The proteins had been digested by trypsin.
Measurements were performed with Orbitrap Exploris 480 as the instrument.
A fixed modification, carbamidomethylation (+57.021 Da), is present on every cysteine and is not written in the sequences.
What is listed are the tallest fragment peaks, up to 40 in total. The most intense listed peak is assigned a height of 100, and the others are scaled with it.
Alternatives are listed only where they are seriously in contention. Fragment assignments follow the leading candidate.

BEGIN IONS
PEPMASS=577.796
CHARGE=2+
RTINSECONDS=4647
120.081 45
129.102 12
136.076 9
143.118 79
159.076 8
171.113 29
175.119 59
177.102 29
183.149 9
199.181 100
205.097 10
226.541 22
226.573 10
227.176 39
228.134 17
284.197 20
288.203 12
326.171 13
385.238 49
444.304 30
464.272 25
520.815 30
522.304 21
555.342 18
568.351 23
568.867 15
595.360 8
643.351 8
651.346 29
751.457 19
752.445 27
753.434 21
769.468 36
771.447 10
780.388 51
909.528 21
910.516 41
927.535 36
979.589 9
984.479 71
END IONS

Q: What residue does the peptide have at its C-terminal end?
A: Arginine, i.e. R.

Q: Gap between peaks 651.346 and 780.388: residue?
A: Between the peaks lies a gap of 129.042, matching glutamate (E), for which the residue mass is 129.043.

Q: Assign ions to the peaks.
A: y(1) (175.119) | y(2) (288.203) | y(4) (522.304) | y(5) (651.346) | y(6) (780.388) | y(8) (984.479) | b(2) (171.113) | b(3) (228.134) | a(2) (143.118) | imm. F (120.081)

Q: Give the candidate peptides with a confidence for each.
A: GLGFEESFLR, very strong